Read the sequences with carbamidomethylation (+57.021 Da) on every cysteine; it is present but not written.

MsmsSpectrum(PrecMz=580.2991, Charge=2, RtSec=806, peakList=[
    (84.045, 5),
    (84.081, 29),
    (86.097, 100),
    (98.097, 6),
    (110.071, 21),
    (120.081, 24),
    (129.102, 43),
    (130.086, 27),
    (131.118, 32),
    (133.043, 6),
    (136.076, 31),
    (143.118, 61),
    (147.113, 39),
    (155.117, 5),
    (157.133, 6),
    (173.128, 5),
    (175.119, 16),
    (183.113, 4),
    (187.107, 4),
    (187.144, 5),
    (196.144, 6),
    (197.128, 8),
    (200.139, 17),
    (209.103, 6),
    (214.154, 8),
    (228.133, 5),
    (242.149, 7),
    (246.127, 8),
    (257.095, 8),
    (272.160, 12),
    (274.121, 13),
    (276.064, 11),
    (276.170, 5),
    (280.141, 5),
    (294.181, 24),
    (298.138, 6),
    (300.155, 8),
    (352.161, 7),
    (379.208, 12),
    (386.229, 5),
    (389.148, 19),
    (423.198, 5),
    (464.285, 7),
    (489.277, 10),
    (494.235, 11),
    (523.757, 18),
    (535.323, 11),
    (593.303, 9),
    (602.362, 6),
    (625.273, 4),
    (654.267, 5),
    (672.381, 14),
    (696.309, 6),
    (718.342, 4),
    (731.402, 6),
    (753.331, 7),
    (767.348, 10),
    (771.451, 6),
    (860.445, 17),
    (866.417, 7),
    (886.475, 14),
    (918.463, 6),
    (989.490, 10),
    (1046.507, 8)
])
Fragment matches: y1 +K = 147.113 | y2 +F = 294.181 | y4 +AV = 464.285 | y5 +A = 535.323 | y6 +H = 672.381 | y7 +V = 771.451 | y7²⁺ = 386.229 | y8 +D = 886.475 | y9 +C = 1046.507 | y9²⁺ = 523.757 | b2 +LC = 274.121 | b3 +D = 389.148 | b5 +VH = 625.273 | b6 +A = 696.309 | b7 +A = 767.348 | b8 +V = 866.417 | y1-H2O = 129.102 | y1-NH3 = 130.086 | y2-H2O = 276.170 | a2 = 246.127 | HA internal = 209.103 | AAV internal = 242.149 | CD internal = 276.064 | HAA internal = 280.141 | DVH internal = 352.161 | VHAA internal = 379.208 | DVHA internal = 423.198 | imm K-NH3 = 84.081 | imm L/I = 86.097 | imm H = 110.071 | imm F = 120.081 | imm C(cam) = 133.043
ID: LCDVHAAVFK, probability 99%
Modifications: only the fixed ones; Calculated monoisotopic mass: 1158.5856 Da; Bond coverage: 9 of 9; From protein: DUF438 domain-containing protein (Cthe_1509, A3DFK8); Position in protein: 67-76; Protein's organism: Acetivibrio thermocellus

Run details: Sample details: organism: SEM1b microbial consortium (Ruminiclostridium thermocellum, Coprothermobacter proteolyticus, Methanothermobacter thermautotrophicus and others); material: cells from culture; medium: spruce cellulose medium; time: 18 h. The proteins were cleaved with trypsin. Fragment spectra were generated by HCD and measured on Q Exactive.